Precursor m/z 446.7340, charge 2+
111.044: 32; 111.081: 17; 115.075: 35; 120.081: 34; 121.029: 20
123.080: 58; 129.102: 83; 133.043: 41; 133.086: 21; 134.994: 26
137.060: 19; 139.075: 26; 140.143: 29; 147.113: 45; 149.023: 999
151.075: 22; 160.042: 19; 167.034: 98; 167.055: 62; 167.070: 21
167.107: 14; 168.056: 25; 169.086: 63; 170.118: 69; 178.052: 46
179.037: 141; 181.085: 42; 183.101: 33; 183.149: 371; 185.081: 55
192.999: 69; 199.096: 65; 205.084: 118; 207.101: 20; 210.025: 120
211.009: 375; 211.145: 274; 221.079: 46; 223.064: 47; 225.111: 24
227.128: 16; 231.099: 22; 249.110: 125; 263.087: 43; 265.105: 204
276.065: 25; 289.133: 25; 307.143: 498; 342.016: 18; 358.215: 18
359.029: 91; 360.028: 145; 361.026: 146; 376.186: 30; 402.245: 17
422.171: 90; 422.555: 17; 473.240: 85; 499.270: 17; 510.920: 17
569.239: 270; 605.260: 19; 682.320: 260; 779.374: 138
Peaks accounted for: y2 (307.14) | a2 (183.15) | b2 (211.15) | y4 (569.24) | y5 (682.32) | y6 (779.37) | y3 (422.17) | int PLFD (473.24) | y1-H2O (129.10) | y1 (147.11) | immonium C(cam) (133.04) | immonium F (120.08) | int LFD (376.19) | y2-H2O (289.13) | int PLF (358.22)
Match: LPLFDC[Carbamidomethyl]K
Posterior probability: 0.99
Molecular formula: C41H65N9O11S | Theoretical neutral mass: 891.4524 Da | Matched intensity: 37% | Backbone bonds with an ion: 6 of 6 | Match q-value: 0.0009 | Observed mass: 891.453 Da | Stretches of unproven order: none

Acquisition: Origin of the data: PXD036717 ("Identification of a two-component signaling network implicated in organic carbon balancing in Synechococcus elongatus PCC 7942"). Sample species: Synechococcus elongatus PCC 7942 = FACHB-805. The study looks for two-component signaling proteins in Synechococcus elongatus PCC 7942 that may sense sugar or energy status, using a strain engineered to export sucrose (CscB-SPS). Proximity labeling with APEX2 fused to RpaA, CikB, ManS or NblS mapped the protein interactors of each factor against the parent strain without the fusion. The runs here are combined search outputs for each bait-versus-control comparison. APEX2 proximity labeling with biotin phenol and H2O2, streptavidin enrichment, SDS-PAGE, in-gel trypsin digestion; nanoLC C18 with Easy-nLC 1000, Q Exactive, top-15 DDA with HCD. For digestion, trypsin was used. The instrument used was Q Exactive. Note that fragments of known charge are reported as if singly charged.